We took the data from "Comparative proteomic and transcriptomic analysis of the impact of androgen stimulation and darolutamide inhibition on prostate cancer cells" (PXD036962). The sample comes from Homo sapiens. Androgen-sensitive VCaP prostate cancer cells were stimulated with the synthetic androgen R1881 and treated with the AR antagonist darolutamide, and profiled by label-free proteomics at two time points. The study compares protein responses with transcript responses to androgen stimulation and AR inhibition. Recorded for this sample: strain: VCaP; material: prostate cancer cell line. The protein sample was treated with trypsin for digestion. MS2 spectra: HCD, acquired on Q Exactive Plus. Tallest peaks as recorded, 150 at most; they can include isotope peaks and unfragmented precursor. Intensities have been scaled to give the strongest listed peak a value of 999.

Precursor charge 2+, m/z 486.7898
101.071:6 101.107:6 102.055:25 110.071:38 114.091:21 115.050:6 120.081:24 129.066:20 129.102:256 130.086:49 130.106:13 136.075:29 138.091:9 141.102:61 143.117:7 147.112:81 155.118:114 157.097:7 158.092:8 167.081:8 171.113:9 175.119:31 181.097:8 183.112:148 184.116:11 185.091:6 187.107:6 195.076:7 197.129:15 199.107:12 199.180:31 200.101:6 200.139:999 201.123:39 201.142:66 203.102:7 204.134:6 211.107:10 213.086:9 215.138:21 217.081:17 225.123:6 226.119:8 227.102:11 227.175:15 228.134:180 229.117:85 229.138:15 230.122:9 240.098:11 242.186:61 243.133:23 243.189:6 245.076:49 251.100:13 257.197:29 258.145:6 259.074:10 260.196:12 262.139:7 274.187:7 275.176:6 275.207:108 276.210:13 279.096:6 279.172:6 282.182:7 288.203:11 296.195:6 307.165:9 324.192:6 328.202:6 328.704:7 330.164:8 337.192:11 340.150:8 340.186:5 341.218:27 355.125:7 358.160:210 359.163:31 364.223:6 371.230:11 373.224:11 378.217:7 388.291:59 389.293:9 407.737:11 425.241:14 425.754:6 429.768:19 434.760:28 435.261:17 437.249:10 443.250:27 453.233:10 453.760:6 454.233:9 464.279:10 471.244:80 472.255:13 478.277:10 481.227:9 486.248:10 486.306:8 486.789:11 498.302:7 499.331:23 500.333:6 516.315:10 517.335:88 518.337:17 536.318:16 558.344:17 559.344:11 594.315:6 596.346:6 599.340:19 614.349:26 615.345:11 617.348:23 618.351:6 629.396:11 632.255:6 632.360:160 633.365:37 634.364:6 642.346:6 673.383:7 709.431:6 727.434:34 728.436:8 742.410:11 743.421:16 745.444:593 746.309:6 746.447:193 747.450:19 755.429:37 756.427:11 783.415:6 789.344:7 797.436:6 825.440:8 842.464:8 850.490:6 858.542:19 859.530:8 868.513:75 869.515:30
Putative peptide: NILDELKK
Reliability: favoured, 70%
Close rivals: NILDEIKK (outside chance, 30%)
The I/L forms fit the peaks equally well.
Fragment ions (first sequence):
101.107  immonium K
102.055  immonium E
129.102  y1-18
130.086  y1-17
130.106  y1-18 isotope
147.112  y1
199.180  IL-28 internal
200.139  a2
201.123  LD-28 internal
201.142  a2 isotope
211.107  b2-17
215.138  EL-28 internal
217.081  DE-28 internal
225.123  EL-18 internal
227.175  IL internal
228.134  b2
229.117  LD internal
229.138  b2 isotope
230.122  LD internal isotope
242.186  LK internal
243.133  EL internal
243.189  LK internal isotope
245.076  DE internal
257.197  y2-18
275.207  y2
276.210  y2 isotope
324.192  b3-17
340.150  LDE-18 internal
341.218  b3
358.160  LDE internal
359.163  LDE internal isotope
364.223  y6-18^2
371.230  ELK internal
373.224  y6^2
388.291  y3
389.293  y3 isotope
429.768  y7^2
471.244  ILDE internal
478.277  precursor-17^2
486.789  precursor^2
517.335  y4
518.337  y4 isotope
614.349  y5-18
632.360  y5
633.365  y5 isotope
634.364  y5 2nd isotope
727.434  y6-18
728.436  y6-18 isotope
745.444  y6
746.447  y6 isotope
747.450  y6 2nd isotope